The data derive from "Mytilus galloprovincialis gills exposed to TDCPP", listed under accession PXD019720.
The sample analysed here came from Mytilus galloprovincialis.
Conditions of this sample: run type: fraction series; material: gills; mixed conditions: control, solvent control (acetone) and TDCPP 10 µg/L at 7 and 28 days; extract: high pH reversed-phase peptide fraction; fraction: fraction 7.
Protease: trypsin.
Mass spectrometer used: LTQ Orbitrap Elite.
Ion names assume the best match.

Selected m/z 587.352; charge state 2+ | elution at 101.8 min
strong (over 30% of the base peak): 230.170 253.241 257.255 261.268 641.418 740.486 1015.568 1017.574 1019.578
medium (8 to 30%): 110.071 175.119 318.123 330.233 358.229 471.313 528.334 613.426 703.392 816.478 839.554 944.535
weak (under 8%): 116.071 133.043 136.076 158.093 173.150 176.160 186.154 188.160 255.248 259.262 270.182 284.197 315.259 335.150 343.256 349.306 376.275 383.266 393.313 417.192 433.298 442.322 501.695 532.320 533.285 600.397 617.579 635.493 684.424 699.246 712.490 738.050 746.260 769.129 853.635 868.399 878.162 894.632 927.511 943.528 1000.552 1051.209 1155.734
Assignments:
133.043 imm. C(cam)
158.093 y1-NH3
175.119 y1
230.170 intact tag
270.182 int(GLV)
284.197 int(LGL)
318.123 y2-NH3
330.233 a1
335.150 y2
358.229 b1
383.266 int(LGLV)
417.192 y3-NH3
471.313 b2
528.334 b3
533.285 y4
613.426 a4
641.418 b4
703.392 y6
712.490 a5
740.486 b5
816.478 y7
839.554 b6
First choice: (tmt)-QLGLVVC(cam)R
Certainty: very strong, 99%
Next best: nothing close
Modified residues: a TMT 6/10/11-plex tag on the N-terminus and carbamidomethylation on C7
Formula: C48[13C]4H93N14[15N]O13S
Calculated monoisotopic mass: 1172.6903 Da
Share of listed intensity explained: 36%
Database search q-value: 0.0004
Source protein: U6 snRNA-associated Sm-like protein LSm7 (MGAL_10B029769, A0A8B6HPS3)
Neutral mass: 1172.689 Da
Stretches of unproven order: none